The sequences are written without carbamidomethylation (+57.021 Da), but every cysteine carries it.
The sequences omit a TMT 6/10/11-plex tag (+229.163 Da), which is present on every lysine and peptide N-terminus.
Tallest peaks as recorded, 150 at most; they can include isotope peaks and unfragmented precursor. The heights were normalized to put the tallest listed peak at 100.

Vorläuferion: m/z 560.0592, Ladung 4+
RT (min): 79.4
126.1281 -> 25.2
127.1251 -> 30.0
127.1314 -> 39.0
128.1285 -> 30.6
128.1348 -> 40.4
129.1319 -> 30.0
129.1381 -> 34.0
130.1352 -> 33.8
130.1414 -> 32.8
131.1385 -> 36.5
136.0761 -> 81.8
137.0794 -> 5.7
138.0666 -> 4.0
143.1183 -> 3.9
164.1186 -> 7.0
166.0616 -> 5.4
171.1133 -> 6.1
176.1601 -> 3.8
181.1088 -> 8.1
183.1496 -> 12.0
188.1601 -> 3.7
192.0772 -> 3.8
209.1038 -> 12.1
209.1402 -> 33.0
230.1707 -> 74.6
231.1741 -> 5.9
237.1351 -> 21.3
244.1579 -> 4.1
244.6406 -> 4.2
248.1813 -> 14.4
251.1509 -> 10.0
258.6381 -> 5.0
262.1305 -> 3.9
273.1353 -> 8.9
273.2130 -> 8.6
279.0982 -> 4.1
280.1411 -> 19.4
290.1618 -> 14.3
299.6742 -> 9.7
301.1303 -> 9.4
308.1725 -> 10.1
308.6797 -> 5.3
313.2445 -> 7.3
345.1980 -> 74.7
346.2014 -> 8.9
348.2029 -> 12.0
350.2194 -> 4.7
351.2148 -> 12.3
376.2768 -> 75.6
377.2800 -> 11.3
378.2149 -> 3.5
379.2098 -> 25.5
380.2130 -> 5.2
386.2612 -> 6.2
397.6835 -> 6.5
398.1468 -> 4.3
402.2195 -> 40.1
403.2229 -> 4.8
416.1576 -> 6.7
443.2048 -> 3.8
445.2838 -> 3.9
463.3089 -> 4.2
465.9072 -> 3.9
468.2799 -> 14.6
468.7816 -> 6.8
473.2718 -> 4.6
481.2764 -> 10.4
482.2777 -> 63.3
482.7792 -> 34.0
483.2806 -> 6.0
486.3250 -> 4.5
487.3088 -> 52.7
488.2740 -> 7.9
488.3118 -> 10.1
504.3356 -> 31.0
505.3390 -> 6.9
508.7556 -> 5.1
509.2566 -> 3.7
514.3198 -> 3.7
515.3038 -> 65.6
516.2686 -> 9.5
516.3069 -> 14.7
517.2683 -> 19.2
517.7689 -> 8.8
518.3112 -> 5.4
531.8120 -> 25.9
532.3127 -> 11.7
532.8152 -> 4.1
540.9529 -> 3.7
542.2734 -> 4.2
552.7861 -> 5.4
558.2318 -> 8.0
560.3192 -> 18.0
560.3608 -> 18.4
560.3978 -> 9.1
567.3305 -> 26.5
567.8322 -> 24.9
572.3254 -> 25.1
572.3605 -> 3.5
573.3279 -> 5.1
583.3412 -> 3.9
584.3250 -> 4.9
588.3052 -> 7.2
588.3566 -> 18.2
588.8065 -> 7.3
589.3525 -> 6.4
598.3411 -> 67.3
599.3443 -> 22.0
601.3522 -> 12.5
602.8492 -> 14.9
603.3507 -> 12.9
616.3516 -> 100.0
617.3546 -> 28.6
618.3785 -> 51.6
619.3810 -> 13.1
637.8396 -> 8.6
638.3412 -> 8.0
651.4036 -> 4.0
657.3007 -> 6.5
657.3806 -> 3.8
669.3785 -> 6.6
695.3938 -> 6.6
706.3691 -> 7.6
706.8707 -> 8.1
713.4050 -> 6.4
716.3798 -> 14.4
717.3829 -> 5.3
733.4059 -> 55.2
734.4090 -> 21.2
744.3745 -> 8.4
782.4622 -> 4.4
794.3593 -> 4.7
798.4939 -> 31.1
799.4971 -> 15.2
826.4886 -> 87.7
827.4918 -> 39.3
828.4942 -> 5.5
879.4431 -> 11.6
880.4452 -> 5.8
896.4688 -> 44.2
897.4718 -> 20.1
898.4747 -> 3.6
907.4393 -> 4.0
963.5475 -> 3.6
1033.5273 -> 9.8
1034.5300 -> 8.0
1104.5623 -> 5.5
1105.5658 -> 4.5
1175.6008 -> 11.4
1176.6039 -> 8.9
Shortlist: {"N(+0.98)GLTPLHVAAHYDNQK": 0.99}
Calculated monoisotopic mass: 2236.2006 Da | Error: +3.2 ppm | Backbone bonds with an ion: 15 of 15 | Protein: Ankyrin-2 (Ank2, Q8C8R3) | Location: 595-610 | Organism: Mus musculus | Observed mass: 2236.208 Da | Stretches of unproven order: none
Annotation: y_1 = 376.2768, y_2 = 504.3356, y_3 = 618.3785, y_4 = 733.4059, y_5 = 896.4688, y_6 = 1033.5273, y_6++ = 517.2683, y_7 = 1104.5623, y_7++ = 552.7861, y_8 = 1175.6008, y_8++ = 588.3052, y_9++ = 637.8396, y_10++ = 706.3691, b_1 = 345.1980, b_2 = 402.2195, b_3 = 515.3038, b_4 = 616.3516, b_5 = 713.4050, b_6 = 826.4886, b_7 = 963.5475, b_7++ = 482.2777, b_8++ = 531.8120, b_9++ = 567.3305, b_10++ = 602.8492, y_2-H2O = 486.3250, y_2-NH3++ = 244.1579, y_3-NH3 = 601.3522, y_4-NH3 = 716.3798, y_5-NH3 = 879.4431, y_6-NH3++ = 508.7556, b_4-H2O = 598.3411, b_5-H2O = 695.3938, b_7-H2O++ = 473.2718, a_3 = 487.3088, a_4 = 588.3566, a_6 = 798.4939, internal GL-CO = 143.1183, internal GL = 171.1133, internal AH-CO = 181.1088, internal AH = 209.1038, internal HV-CO = 209.1402, internal HV = 237.1351, internal LH = 251.1509, internal HY-CO = 273.1353, internal YD = 279.0982, internal AAH = 280.1411, internal HY = 301.1303, internal HVA = 308.1725, internal PLH = 348.2029, internal LHV = 350.2194, internal HVAA = 379.2098, internal HYD = 416.1576, internal AAHY = 443.2048, internal PLHVA = 518.3112, Y immonium = 136.0761, cleaved tag = 230.1707, reporter ion = 126.1281, reporter ion = 127.1251, reporter ion = 127.1314, reporter ion = 128.1285, reporter ion = 128.1348, reporter ion = 129.1319, reporter ion = 129.1381, reporter ion = 130.1352, reporter ion = 130.1414, reporter ion = 131.1385, Y immonium 13C = 137.0794, cleaved tag 13C = 231.1741, b_1 13C = 346.2014, y_1 13C = 377.2800, internal HVAA 13C = 380.2130, b_2 13C = 403.2229, b_7++ 13C = 482.7792, b_7++ 13C2 = 483.2806, a_3 13C = 488.3118, y_2 13C = 505.3390, y_6-NH3++ 13C = 509.2566, b_3 13C = 516.3069, y_6++ 13C = 517.7689, b_8++ 13C = 532.3127, b_8++ 13C2 = 532.8152, b_9++ 13C = 567.8322, y_8++ 13C = 588.8065, b_4-H2O 13C = 599.3443, b_10++ 13C = 603.3507, b_4 13C = 617.3546, y_3 13C = 619.3810, y_9++ 13C = 638.3412, y_10++ 13C = 706.8707, y_4-NH3 13C = 717.3829, y_4 13C = 734.4090, a_6 13C = 799.4971, b_6 13C = 827.4918, b_6 13C2 = 828.4942, y_5-NH3 13C = 880.4452, y_5 13C = 897.4718, y_5 13C2 = 898.4747, y_6 13C = 1034.5300, y_7 13C = 1105.5658, y_8 13C = 1176.6039

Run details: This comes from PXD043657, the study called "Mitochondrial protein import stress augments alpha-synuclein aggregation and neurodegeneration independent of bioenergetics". The biological source of the sample is Mus musculus. Sample conditions: material: spinal cord, Triton X-100 insoluble fraction; extract: 0.5% Triton X-100 insoluble fraction. Proteolysis: trypsin. Data acquired on Orbitrap Fusion Lumos.